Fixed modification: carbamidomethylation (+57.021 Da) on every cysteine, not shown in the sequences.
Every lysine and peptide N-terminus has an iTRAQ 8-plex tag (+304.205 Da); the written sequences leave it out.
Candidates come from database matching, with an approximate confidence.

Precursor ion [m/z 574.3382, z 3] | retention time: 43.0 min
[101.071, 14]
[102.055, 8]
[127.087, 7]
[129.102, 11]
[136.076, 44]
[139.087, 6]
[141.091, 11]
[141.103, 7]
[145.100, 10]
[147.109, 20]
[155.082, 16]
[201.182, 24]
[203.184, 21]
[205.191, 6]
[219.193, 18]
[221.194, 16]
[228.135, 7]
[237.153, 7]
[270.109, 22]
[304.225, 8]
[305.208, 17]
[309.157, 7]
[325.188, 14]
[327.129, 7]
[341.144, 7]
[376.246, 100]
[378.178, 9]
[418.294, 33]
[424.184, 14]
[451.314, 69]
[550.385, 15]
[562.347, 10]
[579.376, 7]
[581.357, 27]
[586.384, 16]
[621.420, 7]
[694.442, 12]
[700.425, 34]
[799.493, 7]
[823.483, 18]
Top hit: LYLEYGVQK (prob. 0.99)
Modified residues: only the fixed ones
Formula: C67[13C]14H129N17[15N]2O21
Calculated monoisotopic mass: 1720.0021 Da
Precursor error: -5.4 ppm
Matched intensity: 34%
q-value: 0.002
Source protein: Interleukin 1 receptor accessory protein (IL1RAP, A0A8C2NHL9)
Assigned peaks: imm Q (101.071), imm E (102.055), imm Y (136.076), b1+ (418.294), y1+ (451.314), y2-NH3+ (562.347), y2+ (579.376), b2+ (581.357), b3+ (694.442), b4+ (823.483)

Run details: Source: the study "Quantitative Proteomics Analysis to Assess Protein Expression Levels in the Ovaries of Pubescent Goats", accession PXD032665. The origin of the sample is Capra hircus. enzyme=trypsin. Recorded on Q Exactive HF.